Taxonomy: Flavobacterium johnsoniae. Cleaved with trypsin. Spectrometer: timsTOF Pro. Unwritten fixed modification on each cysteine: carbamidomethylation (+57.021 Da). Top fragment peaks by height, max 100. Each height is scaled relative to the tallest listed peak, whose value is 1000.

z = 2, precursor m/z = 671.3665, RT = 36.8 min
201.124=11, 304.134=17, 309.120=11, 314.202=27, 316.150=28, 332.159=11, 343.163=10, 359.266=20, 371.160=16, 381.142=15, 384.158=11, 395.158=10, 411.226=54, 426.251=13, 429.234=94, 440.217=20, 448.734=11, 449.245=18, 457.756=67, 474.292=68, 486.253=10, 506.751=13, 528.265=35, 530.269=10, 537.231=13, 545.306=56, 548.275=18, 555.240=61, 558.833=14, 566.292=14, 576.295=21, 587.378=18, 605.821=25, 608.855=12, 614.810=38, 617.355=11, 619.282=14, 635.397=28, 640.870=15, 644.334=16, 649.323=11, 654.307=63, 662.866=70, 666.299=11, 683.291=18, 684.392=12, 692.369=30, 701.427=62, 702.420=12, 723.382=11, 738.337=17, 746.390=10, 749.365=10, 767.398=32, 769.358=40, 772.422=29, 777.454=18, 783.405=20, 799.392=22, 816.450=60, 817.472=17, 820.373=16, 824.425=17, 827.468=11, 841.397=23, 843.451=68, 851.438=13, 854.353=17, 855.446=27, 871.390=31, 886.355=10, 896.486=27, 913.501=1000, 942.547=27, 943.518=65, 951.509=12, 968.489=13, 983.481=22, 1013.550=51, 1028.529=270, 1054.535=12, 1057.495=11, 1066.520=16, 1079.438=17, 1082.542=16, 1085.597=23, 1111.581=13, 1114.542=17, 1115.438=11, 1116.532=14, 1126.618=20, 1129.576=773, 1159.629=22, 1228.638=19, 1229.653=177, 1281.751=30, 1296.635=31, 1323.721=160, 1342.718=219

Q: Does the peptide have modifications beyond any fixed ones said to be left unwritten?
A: No, there is none to report.

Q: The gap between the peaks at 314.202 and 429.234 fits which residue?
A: Delta = 115.032; match: aspartate (D) (residue mass 115.027).

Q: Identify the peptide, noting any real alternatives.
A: LVTDPDNIDVLK (firm)

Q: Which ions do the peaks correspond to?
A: 359.266 -> y3; 474.292 -> y4; 587.378 -> y5; 701.427 -> y6; 816.450 -> y7; 913.501 -> y8; 1028.529 -> y9; 1129.576 -> y10; 1228.638 -> y11; 314.202 -> b3; 429.234 -> b4; 983.481 -> b9; 1082.542 -> b10; 684.392 -> y6-NH3; 896.486 -> y8-NH3; 448.734 -> y8-NH3^2+; 1111.581 -> y10-H2O; 605.821 -> y11-H2O^2+; 411.226 -> b4-H2O; 738.337 -> b7-NH3; 662.866 -> precursor-NH3^2+; 201.124 -> internal VT; 316.150 -> internal VTD; 343.163 -> internal DNI; 440.217 -> internal PDNI; 555.240 -> internal PDNID; 654.307 -> internal PDNIDV